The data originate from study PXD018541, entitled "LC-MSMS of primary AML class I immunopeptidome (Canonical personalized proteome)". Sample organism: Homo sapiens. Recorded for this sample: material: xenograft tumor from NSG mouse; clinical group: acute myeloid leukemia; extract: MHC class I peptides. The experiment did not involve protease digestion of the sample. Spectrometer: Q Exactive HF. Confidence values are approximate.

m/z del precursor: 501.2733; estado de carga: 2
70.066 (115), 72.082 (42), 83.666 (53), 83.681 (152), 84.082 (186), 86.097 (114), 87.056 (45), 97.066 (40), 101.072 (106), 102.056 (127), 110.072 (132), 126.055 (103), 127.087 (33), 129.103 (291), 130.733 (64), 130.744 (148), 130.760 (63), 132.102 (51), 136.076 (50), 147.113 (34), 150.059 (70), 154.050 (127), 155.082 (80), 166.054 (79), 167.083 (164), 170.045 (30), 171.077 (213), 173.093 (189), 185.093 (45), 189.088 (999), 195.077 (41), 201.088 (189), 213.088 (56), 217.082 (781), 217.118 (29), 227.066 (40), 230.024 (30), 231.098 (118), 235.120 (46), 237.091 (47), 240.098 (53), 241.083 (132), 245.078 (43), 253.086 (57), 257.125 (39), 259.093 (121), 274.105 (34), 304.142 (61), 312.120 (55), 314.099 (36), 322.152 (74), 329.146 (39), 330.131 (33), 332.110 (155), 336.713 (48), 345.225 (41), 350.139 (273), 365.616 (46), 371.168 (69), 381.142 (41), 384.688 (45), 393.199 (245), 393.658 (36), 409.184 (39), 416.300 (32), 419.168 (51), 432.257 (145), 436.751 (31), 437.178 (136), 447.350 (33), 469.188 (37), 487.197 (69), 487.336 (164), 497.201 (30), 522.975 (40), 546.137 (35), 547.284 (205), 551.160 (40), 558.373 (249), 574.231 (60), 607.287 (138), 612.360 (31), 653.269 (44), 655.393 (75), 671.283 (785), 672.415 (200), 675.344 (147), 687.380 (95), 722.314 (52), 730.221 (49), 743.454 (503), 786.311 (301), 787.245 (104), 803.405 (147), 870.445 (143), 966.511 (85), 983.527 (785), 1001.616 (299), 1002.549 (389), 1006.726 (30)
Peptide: EEANAARKL
How sure: confident, 99%
Elemental formula: C41H72N14O15 | Monoisotopic mass: 1000.5302 Da | Precursor mass error: +1.9 ppm | Cleavages seen: 7 of 8 | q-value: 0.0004 | From protein: U4/U6 small nuclear ribonucleoprotein Prp3 (PRPF3, O43395) | Location: 512-520 | Organism: Homo sapiens | Observed mass: 1000.532 Da | Residues the ladder does not order: R7-K8
Marked peaks:
  84.082 Imm-K-NH3
  86.097 Imm-L/I
  87.056 Imm-N
  102.056 a1
  132.102 y1
  231.098 a2
  241.083 b2-H2O
  259.093 b2
  312.120 b3-H2O
  330.131 b3
  336.713 y6^2
  416.300 y3
  436.751 y8^2
  487.336 y4
  497.201 b5-H2O
  558.373 y5
  655.393 y6-NH3
  672.415 y6
  743.454 y7
  870.445 b8